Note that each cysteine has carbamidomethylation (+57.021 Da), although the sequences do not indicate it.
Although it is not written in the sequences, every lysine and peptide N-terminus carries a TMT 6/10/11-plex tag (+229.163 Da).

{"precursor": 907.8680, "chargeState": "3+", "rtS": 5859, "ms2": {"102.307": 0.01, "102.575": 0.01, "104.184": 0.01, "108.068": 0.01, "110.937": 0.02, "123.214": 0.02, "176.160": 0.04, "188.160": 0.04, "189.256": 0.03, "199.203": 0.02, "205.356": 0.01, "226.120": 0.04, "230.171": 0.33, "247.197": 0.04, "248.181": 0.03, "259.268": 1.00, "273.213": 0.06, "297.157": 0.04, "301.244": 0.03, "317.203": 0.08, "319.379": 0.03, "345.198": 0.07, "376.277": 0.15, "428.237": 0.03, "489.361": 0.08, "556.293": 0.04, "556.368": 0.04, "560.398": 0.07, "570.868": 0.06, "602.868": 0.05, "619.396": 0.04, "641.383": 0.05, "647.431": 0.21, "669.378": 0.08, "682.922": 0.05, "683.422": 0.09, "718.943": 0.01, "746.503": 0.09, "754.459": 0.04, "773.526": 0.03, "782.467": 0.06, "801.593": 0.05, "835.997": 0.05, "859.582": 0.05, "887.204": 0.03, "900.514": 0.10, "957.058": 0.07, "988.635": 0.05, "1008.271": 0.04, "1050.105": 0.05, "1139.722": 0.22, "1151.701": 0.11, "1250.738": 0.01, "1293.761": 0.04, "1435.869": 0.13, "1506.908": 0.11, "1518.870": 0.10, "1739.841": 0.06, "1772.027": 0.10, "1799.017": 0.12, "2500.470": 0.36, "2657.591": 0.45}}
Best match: DM[+15.9949]AGLLKPQAAYELVSALK, probability 0.99
Error: +2.4 ppm | Share of listed intensity explained: 42% | Bonds covered: 11 of 18 | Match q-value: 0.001 | Protein's organism: Bacillus subtilis | Measured neutral mass: 2720.582 Da | Stretches of unproven order: M2-K7, P8-Q9
Peak assignments: 230.171 [intact tag], 1139.722 [b7-CH4SO], 647.431 [y4], 376.277 [y1], 1435.869 [b10-CH4SO], 1799.017 [b13-CH4SO], 1506.908 [b11-CH4SO], 1151.701 [y8], 1518.870 [y12], 746.503 [y5], 489.361 [y2], 669.378 [b5-CH4SO], 317.203 [a1], 560.398 [y3], 345.198 [b1], 782.467 [b6-CH4SO], 602.868 [y9-H2O 2+], 859.582 [y6], 988.635 [y7], 1293.761 [y10], 556.293 [b4-CH4SO], 297.157 [internal-PQA], 428.237 [b2-CH4SO]

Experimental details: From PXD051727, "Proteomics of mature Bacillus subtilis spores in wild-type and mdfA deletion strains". The sample originates from Bacillus subtilis PY79. Experimental condition: strain: PY79; material: mature spores; extract: high pH reversed-phase peptide fraction; fraction: 7. The proteins had been digested by trypsin. Mass spectrometer: Orbitrap Fusion.